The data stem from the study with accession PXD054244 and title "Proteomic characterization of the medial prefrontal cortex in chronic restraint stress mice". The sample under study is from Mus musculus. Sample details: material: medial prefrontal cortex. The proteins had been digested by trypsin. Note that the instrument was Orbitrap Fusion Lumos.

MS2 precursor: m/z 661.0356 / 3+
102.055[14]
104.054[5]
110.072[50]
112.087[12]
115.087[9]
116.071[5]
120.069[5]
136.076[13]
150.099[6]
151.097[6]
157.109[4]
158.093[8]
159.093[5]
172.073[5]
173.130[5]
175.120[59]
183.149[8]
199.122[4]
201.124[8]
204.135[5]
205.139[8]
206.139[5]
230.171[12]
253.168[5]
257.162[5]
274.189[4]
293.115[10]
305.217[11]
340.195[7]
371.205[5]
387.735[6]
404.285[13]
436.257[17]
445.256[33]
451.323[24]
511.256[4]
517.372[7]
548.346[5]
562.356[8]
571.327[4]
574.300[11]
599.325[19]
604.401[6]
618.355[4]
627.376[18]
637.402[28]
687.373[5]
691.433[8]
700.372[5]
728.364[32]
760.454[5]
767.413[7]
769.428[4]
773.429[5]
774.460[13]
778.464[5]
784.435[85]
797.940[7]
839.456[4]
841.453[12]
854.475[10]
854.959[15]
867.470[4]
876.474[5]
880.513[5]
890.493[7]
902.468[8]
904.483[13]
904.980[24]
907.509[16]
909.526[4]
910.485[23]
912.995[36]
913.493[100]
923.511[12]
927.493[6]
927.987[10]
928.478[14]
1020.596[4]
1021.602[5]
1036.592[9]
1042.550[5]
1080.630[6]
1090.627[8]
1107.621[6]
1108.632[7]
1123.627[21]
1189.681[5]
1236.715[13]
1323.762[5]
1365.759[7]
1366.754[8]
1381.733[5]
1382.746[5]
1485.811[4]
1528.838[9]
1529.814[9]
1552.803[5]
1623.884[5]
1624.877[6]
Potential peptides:
1. [+304.2071]-MYELSLRPIEGNVR, very strong
Elemental formula: C81[13C]7H146N22[15N]2O25S | Error: +3.2 ppm | Cleavages seen: 11 of 13 | Precursor neutral mass: 1980.085 Da
Fragment assignments:
  784.435 y7
  175.120 y1
  445.256 y4
  728.364 b3
  910.485 b5-18
  1123.627 y10-17
  599.325 b2
  627.376 y11^2
  436.257 b1
  102.055 immonium E
  928.478 b5
  1236.715 y11-17
  136.076 immonium Y
  112.087 immonium R-17
  923.511 y8-17
  841.453 b4
  305.217 intact tag
  574.300 y5
  854.475 b12^2
  1036.592 y9-17
  1528.838 y13-17
  1366.754 y12-17 iso1
  158.093 y1-17
  1365.759 y12-17
  767.413 y7-17
  687.373 y6
  773.429 y13^2
  257.162 y2-17
  371.205 y3-17
  700.372 a3
  104.054 immonium M
  571.327 a2
  511.256 internal-PIEGN
  157.109 y1-18
  274.189 y2
Apparently also in the isolation window: [+304.2071]-VLSSSEISVHWK[+304.2071]/3 at m/z 660.72, with y1 451.323, b2 517.372, b3 604.401, y2 637.402, b4 691.433, y3 774.460, b5 778.464, b6 907.509, b7 1020.596